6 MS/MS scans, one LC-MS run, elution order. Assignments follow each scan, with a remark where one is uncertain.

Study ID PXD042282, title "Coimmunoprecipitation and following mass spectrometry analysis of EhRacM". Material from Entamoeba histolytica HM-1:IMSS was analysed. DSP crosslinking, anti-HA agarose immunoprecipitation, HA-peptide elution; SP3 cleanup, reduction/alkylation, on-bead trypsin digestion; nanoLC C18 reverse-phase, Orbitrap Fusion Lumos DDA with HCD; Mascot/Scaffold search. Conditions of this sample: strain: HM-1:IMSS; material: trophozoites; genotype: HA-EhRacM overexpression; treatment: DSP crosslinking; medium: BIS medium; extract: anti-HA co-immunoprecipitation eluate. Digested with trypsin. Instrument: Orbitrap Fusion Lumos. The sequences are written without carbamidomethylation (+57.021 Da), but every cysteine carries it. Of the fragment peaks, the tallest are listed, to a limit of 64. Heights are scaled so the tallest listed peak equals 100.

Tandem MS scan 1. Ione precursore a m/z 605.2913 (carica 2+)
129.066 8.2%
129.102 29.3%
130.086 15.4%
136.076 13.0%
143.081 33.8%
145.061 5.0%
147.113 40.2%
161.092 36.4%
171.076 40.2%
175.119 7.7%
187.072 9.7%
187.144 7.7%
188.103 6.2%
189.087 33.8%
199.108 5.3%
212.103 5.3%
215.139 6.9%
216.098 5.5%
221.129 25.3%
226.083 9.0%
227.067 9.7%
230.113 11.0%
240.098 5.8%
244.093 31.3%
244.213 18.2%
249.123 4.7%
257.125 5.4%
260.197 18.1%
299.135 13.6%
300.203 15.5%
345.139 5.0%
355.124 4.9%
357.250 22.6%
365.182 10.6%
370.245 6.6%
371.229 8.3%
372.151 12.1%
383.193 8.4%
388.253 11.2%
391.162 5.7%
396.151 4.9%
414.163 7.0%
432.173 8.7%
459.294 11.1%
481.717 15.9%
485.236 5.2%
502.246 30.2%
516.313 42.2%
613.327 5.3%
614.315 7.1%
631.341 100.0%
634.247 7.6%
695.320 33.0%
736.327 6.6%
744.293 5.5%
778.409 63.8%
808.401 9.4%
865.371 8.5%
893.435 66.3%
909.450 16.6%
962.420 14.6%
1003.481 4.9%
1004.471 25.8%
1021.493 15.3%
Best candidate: STQDFN[Deamidated]GAQLK (prob. 0.99)
Interpreted peaks: 147.113 y1, 260.197 y2, 388.253 y3, 459.294 y4, 516.313 y5, 631.341 y6, 778.409 y7, 893.435 y8, 1021.493 y9, 189.087 b2, 432.173 b4, 129.102 y1-H2O, 130.086 y1-NH3, 370.245 y3-H2O, 371.229 y3-NH3, 614.315 y6-NH3, 1003.481 y9-H2O, 1004.471 y9-NH3, 502.246 y9-H2O^2, 171.076 b2-H2O, 299.135 b3-H2O, 414.163 b4-H2O, 161.092 a2, 129.066 internal GA, 212.103 internal TQ-H2O, 216.098 internal QD-CO, 230.113 internal TQ, 244.093 internal QD, 257.125 internal GAQ, 345.139 internal TQD, 372.151 internal N[Deamidated]GAQ, 391.162 internal QDF

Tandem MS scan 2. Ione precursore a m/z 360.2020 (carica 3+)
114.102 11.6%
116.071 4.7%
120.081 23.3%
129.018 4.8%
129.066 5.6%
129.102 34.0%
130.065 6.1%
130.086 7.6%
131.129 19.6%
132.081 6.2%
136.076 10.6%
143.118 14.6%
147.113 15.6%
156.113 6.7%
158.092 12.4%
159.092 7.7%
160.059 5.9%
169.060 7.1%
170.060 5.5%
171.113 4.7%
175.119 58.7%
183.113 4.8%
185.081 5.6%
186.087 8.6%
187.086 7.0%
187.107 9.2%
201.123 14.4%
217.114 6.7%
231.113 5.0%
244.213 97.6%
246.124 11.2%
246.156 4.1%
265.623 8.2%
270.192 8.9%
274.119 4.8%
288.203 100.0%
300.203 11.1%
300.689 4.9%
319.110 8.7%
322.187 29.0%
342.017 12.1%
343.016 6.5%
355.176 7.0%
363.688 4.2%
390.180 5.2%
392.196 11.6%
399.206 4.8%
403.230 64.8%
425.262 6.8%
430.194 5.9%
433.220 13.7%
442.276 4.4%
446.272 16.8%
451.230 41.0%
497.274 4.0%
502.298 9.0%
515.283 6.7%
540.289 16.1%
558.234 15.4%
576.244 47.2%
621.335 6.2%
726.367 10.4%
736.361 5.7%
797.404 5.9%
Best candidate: LKTN[Deamidated]GIEFR (prob. 0.98)
Interpreted peaks: 175.119 y1, 322.187 y2, 451.230 y3, 621.335 y5, 736.361 y6, 246.124 y6^3, 515.283 b5, 158.092 y1-NH3, 433.220 y3-H2O, 217.114 y3-H2O^2, 497.274 b5-H2O, 120.081 imm. F

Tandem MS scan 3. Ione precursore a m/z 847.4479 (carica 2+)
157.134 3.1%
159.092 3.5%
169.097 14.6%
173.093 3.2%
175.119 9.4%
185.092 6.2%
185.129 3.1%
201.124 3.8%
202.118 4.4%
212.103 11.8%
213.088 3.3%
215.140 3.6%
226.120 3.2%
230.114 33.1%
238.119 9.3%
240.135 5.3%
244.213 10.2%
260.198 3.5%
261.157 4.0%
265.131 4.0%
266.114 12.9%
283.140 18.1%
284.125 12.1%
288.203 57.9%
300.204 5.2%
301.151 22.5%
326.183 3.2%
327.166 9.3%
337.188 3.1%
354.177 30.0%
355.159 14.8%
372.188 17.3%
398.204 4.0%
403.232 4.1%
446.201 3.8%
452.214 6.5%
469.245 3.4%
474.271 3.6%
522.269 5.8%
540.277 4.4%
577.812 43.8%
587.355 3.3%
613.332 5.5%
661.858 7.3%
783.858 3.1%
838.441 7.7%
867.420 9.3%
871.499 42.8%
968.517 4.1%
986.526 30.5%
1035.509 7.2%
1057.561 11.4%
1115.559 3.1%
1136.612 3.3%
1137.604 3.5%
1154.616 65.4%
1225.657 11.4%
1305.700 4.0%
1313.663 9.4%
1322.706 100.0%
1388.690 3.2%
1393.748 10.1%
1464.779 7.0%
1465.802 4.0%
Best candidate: QTAAPAPAN[Deamidated]GNLLADIR (prob. 0.99)
Interpreted peaks: 175.119 y1, 288.203 y2, 403.232 y3, 474.271 y4, 587.355 y5, 871.499 y8, 986.526 y9, 1057.561 y10, 1154.616 y11, 577.812 y11^2, 1225.657 y12, 613.332 y12^2, 1322.706 y13, 661.858 y13^2, 1393.748 y14, 1464.779 y15, 230.114 b2, 301.151 b3, 372.188 b4, 469.245 b5, 540.277 b6, 968.517 y9-H2O, 1136.612 y11-H2O, 212.103 b2-H2O, 213.088 b2-NH3, 283.140 b3-H2O, 284.125 b3-NH3, 354.177 b4-H2O, 355.159 b4-NH3, 452.214 b5-NH3, 522.269 b6-H2O, 1388.690 b15-H2O, 202.118 a2, 838.441 prec-H2O^2, 157.134 internal LA-CO, 169.097 internal AP, 173.093 internal TA, 185.129 internal LA, 240.135 internal AAP, 337.188 internal APAP

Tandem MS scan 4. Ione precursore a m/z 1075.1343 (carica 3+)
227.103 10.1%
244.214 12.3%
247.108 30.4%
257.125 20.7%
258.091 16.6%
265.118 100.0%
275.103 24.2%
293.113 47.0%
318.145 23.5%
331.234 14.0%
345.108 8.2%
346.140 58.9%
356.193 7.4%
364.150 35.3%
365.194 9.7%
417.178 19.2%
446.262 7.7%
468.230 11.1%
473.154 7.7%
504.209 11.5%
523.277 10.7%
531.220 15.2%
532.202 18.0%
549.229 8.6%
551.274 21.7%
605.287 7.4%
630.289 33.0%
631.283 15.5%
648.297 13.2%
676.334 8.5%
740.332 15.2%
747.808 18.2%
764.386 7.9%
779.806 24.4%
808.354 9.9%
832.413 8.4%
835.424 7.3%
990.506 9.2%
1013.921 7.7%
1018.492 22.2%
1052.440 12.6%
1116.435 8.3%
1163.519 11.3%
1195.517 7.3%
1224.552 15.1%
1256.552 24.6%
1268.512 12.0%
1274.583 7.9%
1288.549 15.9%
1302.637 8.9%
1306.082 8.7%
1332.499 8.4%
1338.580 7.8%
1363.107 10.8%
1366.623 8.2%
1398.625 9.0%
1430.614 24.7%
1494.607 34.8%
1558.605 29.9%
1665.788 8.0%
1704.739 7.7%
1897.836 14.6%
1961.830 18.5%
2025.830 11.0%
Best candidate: EYAANVWNIHPCPLPETDM[Oxidation]NDMM[Dioxidation]DIAK (prob. 0.20) or EYAANVWNIHPCPLPETDM[Oxidation]NDM[Dioxidation]MDIAK (prob. 0.20)
Interpreted peaks for the leading candidate: 331.234 y3, 446.262 y4, 740.332 y6, 1116.435 y9, 1332.499 y11, 1558.605 y13, 779.806 y13^2, 2025.830 y17, 1195.517 y20^2, 1288.549 y21^2, 1430.614 y24^2, 293.113 b2, 364.150 b3, 549.229 b5, 648.297 b6, 1665.788 b14, 1052.440 y9-CH4SO, 1268.512 y11-CH4SO, 747.808 y13-CH4SO^2, 1704.739 y15-CH4SO, 1961.830 y17-CH4SO, 1256.552 y21-CH4SO^2, 1398.625 y24-CH4SO^2, 275.103 b2-H2O, 346.140 b3-H2O, 417.178 b4-H2O, 531.220 b5-H2O, 532.202 b5-NH3, 630.289 b6-H2O, 1494.607 b25-H2O^2, 265.118 a2, 227.103 internal PE, 257.125 internal AAN, 258.091 internal PC, 356.193 internal AANV, 365.194 internal NIH, 468.230 internal PCPL, 551.274 internal WNIH

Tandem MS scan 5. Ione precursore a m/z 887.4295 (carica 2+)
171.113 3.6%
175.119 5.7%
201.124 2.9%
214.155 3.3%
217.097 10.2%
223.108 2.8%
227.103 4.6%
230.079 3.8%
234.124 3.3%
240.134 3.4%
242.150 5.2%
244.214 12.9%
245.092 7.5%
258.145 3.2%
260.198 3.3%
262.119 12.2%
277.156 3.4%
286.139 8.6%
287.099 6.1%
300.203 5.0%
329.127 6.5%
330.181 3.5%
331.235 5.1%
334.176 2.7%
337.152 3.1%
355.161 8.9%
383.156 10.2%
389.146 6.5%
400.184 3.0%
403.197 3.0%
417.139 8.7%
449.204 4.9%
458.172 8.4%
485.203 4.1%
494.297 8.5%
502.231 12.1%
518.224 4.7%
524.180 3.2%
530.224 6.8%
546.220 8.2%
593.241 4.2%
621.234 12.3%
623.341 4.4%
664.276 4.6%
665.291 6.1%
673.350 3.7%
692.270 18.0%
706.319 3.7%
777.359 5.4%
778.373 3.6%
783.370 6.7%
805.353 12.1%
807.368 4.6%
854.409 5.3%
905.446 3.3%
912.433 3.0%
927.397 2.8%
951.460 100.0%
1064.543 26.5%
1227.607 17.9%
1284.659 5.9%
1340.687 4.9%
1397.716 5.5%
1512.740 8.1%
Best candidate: FNN[Deamidated]GLYLPACEYALK (prob. 0.90)
Interpreted peaks: 260.198 y2, 331.235 y3, 494.297 y4, 623.341 y5, 783.370 y6, 854.409 y7, 951.460 y8, 1064.543 y9, 1227.607 y10, 1340.687 y11, 1397.716 y12, 1512.740 y13, 262.119 b2, 245.092 b2-NH3, 417.139 b4-NH3, 530.224 b5-NH3, 234.124 a2, 171.113 internal GL, 230.079 internal NN[Deamidated], 277.156 internal LY, 286.139 internal N[Deamidated]GL, 287.099 internal NN[Deamidated]G, 329.127 internal PAC, 334.176 internal GLY, 400.184 internal NN[Deamidated]GL, 449.204 internal N[Deamidated]GLY, 458.172 internal PACE, 524.180 internal ACEY, 621.234 internal PACEY, 692.270 internal PACEYA

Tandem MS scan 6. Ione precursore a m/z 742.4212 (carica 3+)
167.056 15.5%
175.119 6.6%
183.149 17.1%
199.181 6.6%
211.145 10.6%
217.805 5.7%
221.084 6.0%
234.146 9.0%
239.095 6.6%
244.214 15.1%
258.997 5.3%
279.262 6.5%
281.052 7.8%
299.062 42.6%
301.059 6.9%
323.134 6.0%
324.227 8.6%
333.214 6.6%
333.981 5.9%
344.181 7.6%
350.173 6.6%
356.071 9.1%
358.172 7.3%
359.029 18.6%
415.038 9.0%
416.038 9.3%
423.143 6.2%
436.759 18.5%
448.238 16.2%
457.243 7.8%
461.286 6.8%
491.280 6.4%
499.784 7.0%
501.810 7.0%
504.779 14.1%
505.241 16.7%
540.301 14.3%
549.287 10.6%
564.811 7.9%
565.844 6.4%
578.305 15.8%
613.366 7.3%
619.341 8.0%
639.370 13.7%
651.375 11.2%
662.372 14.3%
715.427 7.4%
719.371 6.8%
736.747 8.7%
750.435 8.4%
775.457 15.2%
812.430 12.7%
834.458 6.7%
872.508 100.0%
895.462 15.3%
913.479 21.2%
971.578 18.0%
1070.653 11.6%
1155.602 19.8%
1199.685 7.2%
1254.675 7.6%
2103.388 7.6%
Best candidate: N[Deamidated]NKFPPLTLEVVPLLSEVSK (prob. 0.55) or NN[Deamidated]KFPPLTLEVVPLLSEVSK (prob. 0.45)
Interpreted peaks for the leading candidate: 234.146 y2, 333.214 y3, 549.287 y5, 662.372 y6, 775.457 y7, 872.508 y8, 436.759 y8^2, 971.578 y9, 1070.653 y10, 1199.685 y11, 358.172 b3, 505.241 b4, 350.173 b6^2, 812.430 b7, 913.479 b8, 457.243 b8^2, 1155.602 b10, 578.305 b10^2, 1254.675 b11, 895.462 b8-H2O, 448.238 b8-H2O^2, 504.779 b9-H2O^2, 736.747 prec-NH3^3, 183.149 internal PL-CO, 211.145 internal PL, 324.227 internal PLL, 344.181 internal TLE, 540.301 internal PLLSE, 639.370 internal PLLSEV, 651.375 internal PPLTLE